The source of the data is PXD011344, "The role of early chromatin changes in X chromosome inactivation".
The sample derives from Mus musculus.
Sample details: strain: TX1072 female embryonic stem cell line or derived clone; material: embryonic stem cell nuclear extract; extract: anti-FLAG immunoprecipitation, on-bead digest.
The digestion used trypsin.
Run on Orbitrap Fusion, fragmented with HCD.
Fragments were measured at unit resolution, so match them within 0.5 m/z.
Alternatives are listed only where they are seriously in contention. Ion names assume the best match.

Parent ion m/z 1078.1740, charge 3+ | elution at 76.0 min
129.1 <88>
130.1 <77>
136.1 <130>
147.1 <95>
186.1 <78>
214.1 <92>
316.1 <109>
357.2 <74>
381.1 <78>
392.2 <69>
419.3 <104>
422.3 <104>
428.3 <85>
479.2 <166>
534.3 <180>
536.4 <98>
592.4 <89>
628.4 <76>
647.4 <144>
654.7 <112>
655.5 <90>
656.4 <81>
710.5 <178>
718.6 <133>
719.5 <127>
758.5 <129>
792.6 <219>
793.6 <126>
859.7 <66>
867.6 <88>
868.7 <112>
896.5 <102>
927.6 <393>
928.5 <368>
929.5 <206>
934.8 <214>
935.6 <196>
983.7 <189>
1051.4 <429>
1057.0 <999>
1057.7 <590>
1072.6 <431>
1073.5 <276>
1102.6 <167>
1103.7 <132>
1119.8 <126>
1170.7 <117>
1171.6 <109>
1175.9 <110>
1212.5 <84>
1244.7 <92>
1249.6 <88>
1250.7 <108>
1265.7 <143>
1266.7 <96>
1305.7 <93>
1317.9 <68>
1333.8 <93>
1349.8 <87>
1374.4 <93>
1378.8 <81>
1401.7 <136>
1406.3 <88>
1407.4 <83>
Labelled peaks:
| m/z | ion |
|---|---|
| 1057.0 | b19-H2O(2+) |
| 1072.6 | prec-H2O(3+) |
| 927.6 | b17(2+) |
| 983.7 | y26(3+) |
| 534.3 | y5 |
| 1102.6 | y10 |
| 647.4 | y6 |
| 1265.7 | y11 |
| 1103.7 | y10 isotope |
| 136.1 | immonium Y |
| 758.5 | y13(2+) |
| 1175.9 | y21(2+) |
| 422.3 | b4 |
| 536.4 | b5 |
| 1266.7 | y11 isotope |
| 147.1 | y1 |
| 1305.7 | y23(2+) |
| 214.1 | b2 |
| 129.1 | y1-H2O |
| 1406.3 | y25(2+) |
| 1378.8 | y12 or b25(2+) |
| 186.1 | a2 |
Ranking:
1) NVAHNSLM(+15.99)AM(+15.99)AEETGEHLYWGLVLGSQDK, 90%
Modifications: oxidation on M8 and oxidation on M10 | Molecular formula: C139H214N38O47S2 | Theoretical neutral mass: 3231.4965 Da | Precursor error: +1.1 ppm | Explained intensity: 41% | From protein: Complement C4-B (C4b, P01029) | Position in protein: 1207-1235 | Species: Mus musculus | Measured neutral mass: 3231.500 Da